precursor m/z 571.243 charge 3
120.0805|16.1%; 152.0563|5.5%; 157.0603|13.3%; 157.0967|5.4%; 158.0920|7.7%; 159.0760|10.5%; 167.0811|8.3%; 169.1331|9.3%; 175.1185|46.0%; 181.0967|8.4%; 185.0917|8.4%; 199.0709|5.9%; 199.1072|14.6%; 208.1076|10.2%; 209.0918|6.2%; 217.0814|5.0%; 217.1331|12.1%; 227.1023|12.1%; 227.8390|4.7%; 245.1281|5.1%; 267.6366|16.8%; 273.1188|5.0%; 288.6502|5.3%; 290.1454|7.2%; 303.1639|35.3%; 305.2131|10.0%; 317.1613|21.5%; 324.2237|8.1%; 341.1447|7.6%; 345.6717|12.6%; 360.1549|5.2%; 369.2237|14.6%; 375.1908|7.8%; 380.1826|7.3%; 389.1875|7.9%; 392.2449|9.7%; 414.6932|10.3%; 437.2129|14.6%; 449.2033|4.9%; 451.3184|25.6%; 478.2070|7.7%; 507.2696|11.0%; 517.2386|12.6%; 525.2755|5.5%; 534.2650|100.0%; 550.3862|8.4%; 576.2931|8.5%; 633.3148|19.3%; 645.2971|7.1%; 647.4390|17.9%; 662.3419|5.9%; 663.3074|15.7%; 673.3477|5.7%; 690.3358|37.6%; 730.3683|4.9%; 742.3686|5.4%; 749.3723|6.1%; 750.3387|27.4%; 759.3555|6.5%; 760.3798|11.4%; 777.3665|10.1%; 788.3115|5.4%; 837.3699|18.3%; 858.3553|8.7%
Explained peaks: 175.1185 (y1); 290.1454 (y2); 437.2129 (y3); 534.2650 (y4); 267.6366 (y4^2+); 663.3074 (y5); 750.3387 (y6); 837.3699 (y7); 392.2449 (b1); 507.2696 (b2); 788.3115 (b5); 158.0920 (y1-NH3); 273.1188 (y2-NH3); 517.2386 (y4-NH3); 645.2971 (y5-H2O); 576.2931 (b3-H3PO4); 633.3148 (b4-H3PO4); 690.3358 (b5-H3PO4); 777.3665 (b6-H3PO4); 199.0709 (int. SE-H2O); 199.1072 (int. EP-CO); 209.0918 (int. EP-H2O); 217.0814 (int. SE); 217.1331 (int. PF-CO); 227.1023 (int. EP); 245.1281 (int. PF); 360.1549 (int. PFD); 120.0805 (immonium F); 305.2131 (tag ion)
Match: [+304.2071]-SDS[+79.9663]GGSSSEPFDR, firm
Molecular formula: C60[13C]7H104N17[15N]2O31P
Calculated mass: 1710.7059 Da
Intensity explained: 58%
Bonds covered: 10 of 12
Protein: Protein PRRC2A (PRRC2A, P48634)
Species: Homo sapiens
Order taken from the database: S3-G5

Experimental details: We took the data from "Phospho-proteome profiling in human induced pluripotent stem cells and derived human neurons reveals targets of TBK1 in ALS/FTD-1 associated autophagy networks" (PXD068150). The material is from Homo sapiens. Sample details: method: TMTpro 18-plex, Orbitrap HCD MS2. Enzyme used for proteolysis: trypsin. How were the ions fragmented? By HCD.